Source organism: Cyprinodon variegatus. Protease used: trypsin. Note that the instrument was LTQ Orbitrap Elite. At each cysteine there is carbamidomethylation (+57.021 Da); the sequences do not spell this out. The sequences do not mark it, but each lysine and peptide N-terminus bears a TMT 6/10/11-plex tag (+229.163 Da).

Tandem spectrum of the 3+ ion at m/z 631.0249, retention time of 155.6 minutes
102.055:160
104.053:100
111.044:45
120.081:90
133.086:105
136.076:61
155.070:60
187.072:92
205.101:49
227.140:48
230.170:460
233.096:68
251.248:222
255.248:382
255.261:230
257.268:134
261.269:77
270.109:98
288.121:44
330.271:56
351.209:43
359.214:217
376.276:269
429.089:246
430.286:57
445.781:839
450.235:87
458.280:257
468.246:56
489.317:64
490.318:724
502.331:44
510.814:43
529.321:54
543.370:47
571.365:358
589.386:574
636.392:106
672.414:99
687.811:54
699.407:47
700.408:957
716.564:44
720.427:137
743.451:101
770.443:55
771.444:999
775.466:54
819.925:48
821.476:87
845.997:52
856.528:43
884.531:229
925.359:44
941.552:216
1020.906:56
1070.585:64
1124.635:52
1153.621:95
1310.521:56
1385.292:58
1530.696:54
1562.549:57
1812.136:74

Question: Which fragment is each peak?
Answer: 102.055 is Imm-E, 104.053 is Imm-M, 187.072 is internal GE, 205.101 is internal TM-CO, 230.170 is cleaved tag, 233.096 is internal TM, 270.109 is internal GET-H2O, 288.121 is internal GET, 359.214 is b1, 376.276 is y1, 430.286 is a2, 458.280 is b2, 490.318 is y2, 543.370 is a3, 571.365 is b3, 589.386 is y3, 672.414 is a4, 700.408 is b4, 720.427 is y4, 743.451 is a5, 771.444 is b5, 821.476 is y5, 856.528 is a6, 884.531 is b6, 941.552 is b7, 1070.585 is b8, 1153.621 is b9-H2O

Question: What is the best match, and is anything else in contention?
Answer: EVLEALGETMVNK
Reliability: 99%
Next best: -